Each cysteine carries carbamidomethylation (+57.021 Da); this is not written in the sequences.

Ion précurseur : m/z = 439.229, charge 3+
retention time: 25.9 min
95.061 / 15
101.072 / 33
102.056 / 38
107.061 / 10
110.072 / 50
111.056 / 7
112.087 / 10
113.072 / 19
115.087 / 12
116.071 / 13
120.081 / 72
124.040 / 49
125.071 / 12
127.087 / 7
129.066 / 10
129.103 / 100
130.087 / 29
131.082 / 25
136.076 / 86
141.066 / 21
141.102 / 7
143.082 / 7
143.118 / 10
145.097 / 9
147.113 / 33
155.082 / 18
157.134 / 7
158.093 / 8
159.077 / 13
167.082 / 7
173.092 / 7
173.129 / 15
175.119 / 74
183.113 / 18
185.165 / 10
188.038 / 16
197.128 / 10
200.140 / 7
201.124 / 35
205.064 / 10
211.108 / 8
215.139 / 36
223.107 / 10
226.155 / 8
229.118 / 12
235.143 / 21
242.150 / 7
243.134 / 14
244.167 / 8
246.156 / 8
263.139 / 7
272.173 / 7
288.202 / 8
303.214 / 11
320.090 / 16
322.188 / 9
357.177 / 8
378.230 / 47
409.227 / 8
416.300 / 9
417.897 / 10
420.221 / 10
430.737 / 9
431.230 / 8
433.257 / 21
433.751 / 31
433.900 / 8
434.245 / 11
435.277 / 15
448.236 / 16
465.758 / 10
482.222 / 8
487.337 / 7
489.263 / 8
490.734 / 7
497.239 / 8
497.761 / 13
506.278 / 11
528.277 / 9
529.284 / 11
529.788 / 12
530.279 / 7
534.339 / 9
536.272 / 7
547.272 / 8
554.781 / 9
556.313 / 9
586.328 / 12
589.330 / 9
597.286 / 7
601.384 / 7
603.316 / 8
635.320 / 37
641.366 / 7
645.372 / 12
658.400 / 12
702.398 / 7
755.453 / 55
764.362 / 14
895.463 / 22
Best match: GM[Oxidation]DLQPGNALKR [probable]
Modifications: oxidation on M2 | Elemental formula: C54H94N18O18S | Monoisotopic mass: 1314.6714 Da | Share of listed intensity explained: 24% | Cleavages seen: 9 of 11 | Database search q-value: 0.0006 | From protein: Leucine-rich repeat-containing protein 47 (LRRC47, Q8N1G4) | Protein positions: 343-354
Interpreted peaks:
ion	m/z
y1	175.119
y2	303.214
y3	416.300
y4	487.337
y4 2+	244.167
y5	601.384
y6	658.400
y7	755.453
y7 2+	378.230
y10 2+	556.313
b2	205.064
b3	320.090
y1-NH3	158.093
y3-NH3 2+	200.140
y6-NH3	641.366
y8-NH3 2+	433.751
b2-CH4SO	141.066
b5-CH4SO	497.239
precursor-CH4SO 3+	417.897
immonium Q	101.072
immonium R-NH3	112.087

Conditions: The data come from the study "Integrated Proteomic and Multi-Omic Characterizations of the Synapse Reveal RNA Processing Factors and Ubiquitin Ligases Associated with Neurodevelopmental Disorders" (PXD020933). The study's record names Homo sapiens and Mus musculus. Experimental condition: strain: hiPSC-derived induced neurons; material: induced neurons; time: 3 weeks; extract: postsynaptic density fraction. Protease used: trypsin. Run on Q Exactive, fragmented with HCD.